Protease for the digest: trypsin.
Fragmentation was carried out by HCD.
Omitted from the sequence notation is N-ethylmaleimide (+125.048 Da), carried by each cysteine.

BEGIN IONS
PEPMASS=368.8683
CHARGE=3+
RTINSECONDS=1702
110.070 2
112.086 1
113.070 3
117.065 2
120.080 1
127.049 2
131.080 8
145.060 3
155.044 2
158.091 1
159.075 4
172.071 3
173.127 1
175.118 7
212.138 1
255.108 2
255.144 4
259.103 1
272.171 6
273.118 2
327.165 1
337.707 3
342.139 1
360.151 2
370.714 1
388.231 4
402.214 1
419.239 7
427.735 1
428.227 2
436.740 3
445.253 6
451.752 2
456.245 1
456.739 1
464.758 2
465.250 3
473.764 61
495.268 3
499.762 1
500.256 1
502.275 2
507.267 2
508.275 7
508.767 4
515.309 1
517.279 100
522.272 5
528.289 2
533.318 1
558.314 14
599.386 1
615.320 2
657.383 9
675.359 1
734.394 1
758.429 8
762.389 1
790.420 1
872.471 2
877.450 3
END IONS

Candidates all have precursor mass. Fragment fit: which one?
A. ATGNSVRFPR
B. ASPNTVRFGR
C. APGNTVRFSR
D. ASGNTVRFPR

Final answer: D, ASGNTVRFPR. In terms of matched b and y ions, the counts are 5 for A, 4 for B, 2 for C and 9 for D.

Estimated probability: 99%
Peak annotations: 175.118: y1, 272.171: y2, 419.239: y3, 337.707: y5(2+), 388.231: y6(2+), 445.253: y7(2+), 473.764: y8(2+), 517.279: y9(2+), 159.075: b2, 158.091: y1-NH3, 255.144: y2-NH3, 402.214: y3-NH3, 558.314: y4-NH3, 657.383: y5-NH3, 758.429: y6-NH3, 872.471: y7-NH3, 436.740: y7-NH3(2+), 464.758: y8-H2O(2+), 465.250: y8-NH3(2+), 508.275: y9-H2O(2+), 508.767: y9-NH3(2+), 456.739: b9-H2O(2+), 131.080: a2, 117.065: internal-SG-CO, 127.049: internal-SG-H2O, 145.060: internal-SG, 172.071: internal-GN, 255.108: internal-GNT-H2O, 259.103: internal-SGN, 273.118: internal-GNT, 360.151: internal-SGNT, 112.086: imm(R-NH3), 120.080: imm(F)